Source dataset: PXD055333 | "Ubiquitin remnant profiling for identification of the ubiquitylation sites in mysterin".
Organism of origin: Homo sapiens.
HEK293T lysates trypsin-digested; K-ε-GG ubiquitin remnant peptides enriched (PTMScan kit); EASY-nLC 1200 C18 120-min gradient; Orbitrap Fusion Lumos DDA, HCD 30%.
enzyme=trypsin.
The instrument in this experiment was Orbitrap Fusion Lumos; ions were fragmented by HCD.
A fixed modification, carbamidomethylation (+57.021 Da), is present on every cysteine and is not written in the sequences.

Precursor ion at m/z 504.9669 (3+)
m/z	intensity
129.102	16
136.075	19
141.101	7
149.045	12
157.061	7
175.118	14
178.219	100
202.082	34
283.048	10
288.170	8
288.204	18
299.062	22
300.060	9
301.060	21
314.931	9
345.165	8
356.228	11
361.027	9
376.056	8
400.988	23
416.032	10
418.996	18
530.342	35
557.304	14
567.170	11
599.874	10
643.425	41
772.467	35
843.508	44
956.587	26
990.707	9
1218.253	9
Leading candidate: SNLK(gg)IAELK(gg)LR
Probability correct: 0.90
Alternative assignments: none close
Chemical formula: C65H117N21O20
Calculated monoisotopic mass: 1511.8784 Da
Mass error: +0.3 ppm
Cleavages seen: 8 of 10
Protein match: Small glutamine-rich tetratricopeptide repeat-containing protein alpha (SGTA, O43765)
Protein positions: 197-207
Protein's organism: Homo sapiens
Measured neutral mass: 1511.879 Da
Order taken from the database: S1-N2, L3-K4
Peak labels:
- 175.118: y1
- 202.082: b2
- 288.204: y2
- 356.228: int. LK(gg)
- 530.342: y3
- 557.304: b4
- 643.425: y4
- 772.467: y5
- 843.508: y6
- 956.587: y7